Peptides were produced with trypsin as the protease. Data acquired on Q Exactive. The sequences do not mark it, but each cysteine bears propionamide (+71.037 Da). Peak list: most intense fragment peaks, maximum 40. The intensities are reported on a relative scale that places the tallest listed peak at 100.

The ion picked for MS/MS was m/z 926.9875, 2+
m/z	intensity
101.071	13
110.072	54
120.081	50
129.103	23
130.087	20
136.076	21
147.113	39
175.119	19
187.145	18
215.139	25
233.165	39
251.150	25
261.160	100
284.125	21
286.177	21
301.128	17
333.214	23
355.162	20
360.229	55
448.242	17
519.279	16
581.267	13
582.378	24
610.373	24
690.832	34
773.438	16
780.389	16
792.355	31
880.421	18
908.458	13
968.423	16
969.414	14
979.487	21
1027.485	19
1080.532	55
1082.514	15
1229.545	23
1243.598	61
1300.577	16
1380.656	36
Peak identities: b2 at 261.160, y11 at 1243.598, b3 at 360.229, y10 at 1080.532, Imm-H at 110.072, Imm-F at 120.081, y1 at 147.113, a2 at 233.165, y12 at 1380.656, y12 2+ at 690.832, LH internal at 251.150, a5 at 582.378, b5 at 610.373, y1-H2O at 129.103, y3 at 333.214, y9 at 979.487, Imm-Y at 136.076, y1-NH3 at 130.087, HY internal at 301.128, y4 at 448.242, y7 at 780.389, b6 at 773.438, y5 at 519.279, Imm-Q at 101.071
Likeliest peptide: FLVLHYTAQNFADSVK - very high, 99%
Elemental formula: C87H129N21O24; Intensity explained: 73%; Neutral mass: 1851.960 Da